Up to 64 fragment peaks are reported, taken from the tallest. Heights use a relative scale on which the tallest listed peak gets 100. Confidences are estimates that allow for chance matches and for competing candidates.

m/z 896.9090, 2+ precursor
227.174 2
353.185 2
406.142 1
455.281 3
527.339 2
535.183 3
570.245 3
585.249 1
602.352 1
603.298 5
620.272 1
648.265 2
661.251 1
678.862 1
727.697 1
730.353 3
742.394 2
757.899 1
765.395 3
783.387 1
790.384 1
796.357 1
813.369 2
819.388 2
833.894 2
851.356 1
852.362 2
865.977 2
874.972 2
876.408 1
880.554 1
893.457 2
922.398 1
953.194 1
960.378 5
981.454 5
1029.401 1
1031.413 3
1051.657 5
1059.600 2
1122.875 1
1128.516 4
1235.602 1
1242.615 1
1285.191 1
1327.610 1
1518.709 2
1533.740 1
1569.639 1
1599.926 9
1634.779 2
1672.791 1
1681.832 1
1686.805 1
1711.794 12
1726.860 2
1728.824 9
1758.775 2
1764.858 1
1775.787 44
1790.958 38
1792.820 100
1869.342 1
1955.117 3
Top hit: QM(+15.99)FELFYSQHFSGR (60%); alternatively something else (40%)
Observed mass: 1791.803 Da
What each peak is:
227.174 2 ?
353.185 2 ?
406.142 1 b3-NH3
455.281 3 ?
527.339 2 ?
535.183 3 b4-NH3
570.245 3 ?
585.249 1 ?
602.352 1 ?
603.298 5 y5
620.272 1 ?
648.265 2 b5-NH3
661.251 1 ?
678.862 1 ?
727.697 1 ?
730.353 3 ?
742.394 2 ?
757.899 1 ?
765.395 3 ?
783.387 1 ?
790.384 1 ?
796.357 1 ?
813.369 2 ?
819.388 2 ?
833.894 2 ?
851.356 1 ?
852.362 2 ?
865.977 2 ?
874.972 2 ?
876.408 1 ?
880.554 1 ?
893.457 2 ?
922.398 1 ?
953.194 1 ?
960.378 5 ?
981.454 5 y8
1029.401 1 ?
1031.413 3 ?
1051.657 5 ?
1059.600 2 ?
1122.875 1 ?
1128.516 4 y9
1235.602 1 ?
1242.615 1 ?
1285.191 1 ?
1327.610 1 ?
1518.709 2 ?
1533.740 1 ?
1569.639 1 ?
1599.926 9 ?
1634.779 2 ?
1672.791 1 ?
1681.832 1 ?
1686.805 1 ?
1711.794 12 ?
1726.860 2 ?
1728.824 9 ?
1758.775 2 ?
1764.858 1 ?
1775.787 44 ?
1790.958 38 ?
1792.820 100 precursor
1869.342 1 ?
1955.117 3 ?

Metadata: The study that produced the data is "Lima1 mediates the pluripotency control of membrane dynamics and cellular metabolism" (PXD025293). In terms of species, the sample is from Mus musculus. The study examines the role of Lima1 in mouse embryos and pluripotent stem cells, including its control by the naive pluripotency circuit and its function in membrane blebbing and mitochondrial energetics. This proteomics dataset identifies potential Lima1 interactors by proximity-dependent biotinylation followed by enrichment of biotinylated peptides. The sample: treatment: proximity-dependent biotinylation of Lima1 interactors; extract: anti-biotin antibody enrichment of biotinylated peptides. The peptides result from digestion with trypsin. Instrument = timsTOF Pro. Note that fragments of known charge are reported as if singly charged.